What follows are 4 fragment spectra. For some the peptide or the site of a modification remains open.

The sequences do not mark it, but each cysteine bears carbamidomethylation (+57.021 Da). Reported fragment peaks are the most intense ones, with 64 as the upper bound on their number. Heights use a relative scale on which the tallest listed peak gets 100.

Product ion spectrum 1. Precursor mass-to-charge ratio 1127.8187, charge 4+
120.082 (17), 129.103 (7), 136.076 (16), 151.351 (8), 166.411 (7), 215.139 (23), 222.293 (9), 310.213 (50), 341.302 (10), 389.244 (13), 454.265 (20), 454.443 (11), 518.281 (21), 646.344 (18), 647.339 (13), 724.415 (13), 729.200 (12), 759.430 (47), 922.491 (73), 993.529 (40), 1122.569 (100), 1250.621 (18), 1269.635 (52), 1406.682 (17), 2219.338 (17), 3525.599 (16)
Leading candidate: LTIVDTVGFGDQINKDDSYKPIVEYIDAQFEAYLQEELK as its M+1 isotope, probability 0.55
Assignments: 1122.569 [y9]; 922.491 [y7]; 1269.635 [y10]; 310.213 [b3-H2O]; 759.430 [y6]; 993.529 [y8]; 215.139 [b2]; 518.281 [y4]; 646.344 [y5]; 120.082 [F immonium]; 136.076 [Y immonium]; 389.244 [y3]; 129.103 [y1-H2O]

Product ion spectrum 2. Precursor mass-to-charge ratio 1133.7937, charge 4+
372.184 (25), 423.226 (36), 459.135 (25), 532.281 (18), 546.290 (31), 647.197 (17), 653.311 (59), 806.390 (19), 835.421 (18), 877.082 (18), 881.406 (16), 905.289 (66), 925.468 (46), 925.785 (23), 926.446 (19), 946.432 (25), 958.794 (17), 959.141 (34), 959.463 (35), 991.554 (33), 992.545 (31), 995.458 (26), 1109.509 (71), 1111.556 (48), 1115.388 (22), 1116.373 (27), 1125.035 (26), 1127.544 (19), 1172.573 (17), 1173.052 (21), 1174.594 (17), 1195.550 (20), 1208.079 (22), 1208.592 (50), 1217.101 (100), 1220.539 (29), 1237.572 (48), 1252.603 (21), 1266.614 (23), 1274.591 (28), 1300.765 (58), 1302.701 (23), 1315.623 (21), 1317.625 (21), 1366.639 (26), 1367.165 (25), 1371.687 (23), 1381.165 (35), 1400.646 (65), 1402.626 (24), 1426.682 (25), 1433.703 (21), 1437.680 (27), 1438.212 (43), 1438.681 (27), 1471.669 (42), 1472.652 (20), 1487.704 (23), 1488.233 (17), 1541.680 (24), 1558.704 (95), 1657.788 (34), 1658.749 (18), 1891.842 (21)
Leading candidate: SGINPFDSQEAKPYKNDPEILAMTNLVSAYQNNDITEFEK as its M+1 isotope, probability 0.70; or SGINPFDSQEAKPYKN[+0.9840]DPEILAMTNLVSAYQNNDITEFEK, probability 0.15
Assignments under the best match: 1558.704 [y13]; 1109.509 [y9]; 1400.646 [y11]; 653.311 [y5]; 1237.572 [y10]; 1471.669 [y12]; 423.226 [y3]; 1381.165 [b25++]; 1657.788 [y14]; 1220.539 [y10-NH3]; 1274.591 [b12]; 1437.680 [b26++]; 995.458 [y8]; 372.184 [b4]; 946.432 [b9]; 1426.682 [y25-NH3++]; 1541.680 [y13-NH3]; 1208.079 [b22++]; 1315.623 [b24-NH3++]; 1172.573 [b21++]; 958.794 [b26+++]

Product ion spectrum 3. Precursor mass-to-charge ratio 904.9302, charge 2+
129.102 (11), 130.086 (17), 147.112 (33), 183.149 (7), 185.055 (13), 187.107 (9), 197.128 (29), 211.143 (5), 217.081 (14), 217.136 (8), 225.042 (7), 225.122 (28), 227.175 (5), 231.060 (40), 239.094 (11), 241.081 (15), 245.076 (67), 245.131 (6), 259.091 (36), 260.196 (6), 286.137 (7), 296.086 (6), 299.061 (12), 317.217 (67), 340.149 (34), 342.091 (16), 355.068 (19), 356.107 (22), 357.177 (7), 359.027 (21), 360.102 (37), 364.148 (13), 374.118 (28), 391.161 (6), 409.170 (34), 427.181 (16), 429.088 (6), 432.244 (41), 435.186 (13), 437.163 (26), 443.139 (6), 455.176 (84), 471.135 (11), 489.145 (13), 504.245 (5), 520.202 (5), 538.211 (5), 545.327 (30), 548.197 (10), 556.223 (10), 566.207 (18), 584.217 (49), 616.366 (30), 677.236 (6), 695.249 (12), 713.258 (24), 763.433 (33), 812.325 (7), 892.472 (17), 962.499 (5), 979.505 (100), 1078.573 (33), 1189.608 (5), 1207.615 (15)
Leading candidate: QLDDEEVSEFALDGLK as its M+1 isotope, probability 0.90
Backbone bonds with an ion: 12 of 15
Assignments: 979.505 [y9]; 455.176 [b4-NH3]; 317.217 [y3]; 245.076 [DE internal]; 584.217 [b5-NH3]; 432.244 [y4]; 231.060 [DD internal]; 360.102 [DDE internal]; 259.091 [EE internal]; 340.149 [b3-NH3]; 763.433 [y7]; 147.112 [y1]; 1078.573 [y10]; 545.327 [y5]; 616.366 [y6]; 225.122 [b2-NH3]; 374.118 [DEE internal]; 713.258 [b6-NH3]; 356.107 [DEE-H2O internal]; 130.086 [y1-NH3]; 892.472 [y8]; 342.091 [DDE-H2O internal]; 1207.615 [y11]; 241.081 [EE-H2O internal]; 217.081 [SE internal]; 435.186 [SEFA internal]; 489.145 [DDEE internal]; 364.148 [SEF internal]; 129.102 [y1-H2O]; 187.107 [VS internal]; 286.137 [LDG internal]; 812.325 [b7-NH3]; 357.177 [b3]; 260.196 [y2]; 1189.608 [y11-H2O]

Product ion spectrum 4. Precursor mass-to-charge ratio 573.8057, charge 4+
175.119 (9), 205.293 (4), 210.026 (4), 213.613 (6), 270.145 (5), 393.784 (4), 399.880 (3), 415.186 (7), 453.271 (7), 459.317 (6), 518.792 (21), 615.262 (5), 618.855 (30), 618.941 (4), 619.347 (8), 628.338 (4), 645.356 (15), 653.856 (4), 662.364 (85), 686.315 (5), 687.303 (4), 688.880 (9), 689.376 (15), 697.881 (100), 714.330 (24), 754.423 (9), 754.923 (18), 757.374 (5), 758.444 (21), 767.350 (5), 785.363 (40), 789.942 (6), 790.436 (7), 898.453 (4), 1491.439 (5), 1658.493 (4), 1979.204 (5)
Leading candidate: VPSTEAEALASSLMGLFEKRR, probability 0.90
Backbone bonds with an ion: 9 of 20
Assignments: 697.881 [y12++]; 662.364 [y11++]; 785.363 [b8]; 618.855 [y10++]; 714.330 [b7]; 518.792 [y8++]; 689.376 [y12-NH3++]; 175.119 [y1]; 754.423 [y13++]; 688.880 [y12-H2O++]; 453.271 [y7++]; 415.186 [PSTE internal]; 789.942 [y14++]; 459.317 [y3]; 757.374 [a8]; 767.350 [b8-H2O]; 615.262 [PSTEAE internal]; 898.453 [b9]; 653.856 [y11-NH3++]

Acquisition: The sample under study is from Homo sapiens. The protease used was trypsin. Ion dissociation was performed by HCD.